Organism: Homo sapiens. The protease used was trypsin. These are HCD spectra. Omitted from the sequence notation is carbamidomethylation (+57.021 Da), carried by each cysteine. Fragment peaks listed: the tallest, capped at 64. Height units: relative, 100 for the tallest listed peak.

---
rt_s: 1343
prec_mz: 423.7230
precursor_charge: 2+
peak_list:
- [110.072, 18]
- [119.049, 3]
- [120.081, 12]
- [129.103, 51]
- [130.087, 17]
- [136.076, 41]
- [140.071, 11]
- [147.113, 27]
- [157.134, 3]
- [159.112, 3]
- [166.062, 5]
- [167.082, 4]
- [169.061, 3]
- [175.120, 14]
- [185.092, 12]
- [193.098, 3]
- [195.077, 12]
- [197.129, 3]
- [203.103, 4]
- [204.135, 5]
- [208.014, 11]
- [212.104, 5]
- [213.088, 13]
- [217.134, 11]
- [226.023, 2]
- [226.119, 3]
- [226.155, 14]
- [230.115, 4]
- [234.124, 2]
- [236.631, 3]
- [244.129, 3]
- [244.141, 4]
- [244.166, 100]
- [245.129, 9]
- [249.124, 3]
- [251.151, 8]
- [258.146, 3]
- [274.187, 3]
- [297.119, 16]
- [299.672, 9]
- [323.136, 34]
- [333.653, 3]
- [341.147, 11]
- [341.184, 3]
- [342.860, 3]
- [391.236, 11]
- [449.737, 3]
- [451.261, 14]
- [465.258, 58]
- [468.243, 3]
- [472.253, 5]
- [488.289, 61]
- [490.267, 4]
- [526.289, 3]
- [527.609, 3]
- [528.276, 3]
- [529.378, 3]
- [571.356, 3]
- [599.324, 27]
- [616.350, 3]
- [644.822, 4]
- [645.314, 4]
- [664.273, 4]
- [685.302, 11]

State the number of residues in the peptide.
The peptide is 7 residues long.

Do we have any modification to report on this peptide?
No, nothing to report.

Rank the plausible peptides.
ETQPFPK
Est. probability: 99%

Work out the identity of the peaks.
imm F at 120.081, y1-H2O at 129.103, y1-NH3 at 130.087, y1 at 147.113, a2 at 203.103, b2-H2O at 213.088, y2-H2O at 226.155, y2 at 244.166, b3-H2O at 341.147, y3 at 391.236, y4 at 488.289, y5-NH3 at 599.324, y5 at 616.350

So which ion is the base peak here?
The peak at m/z 244.166 belongs to y2, i.e. the last 2 residues (PK), charge 1+.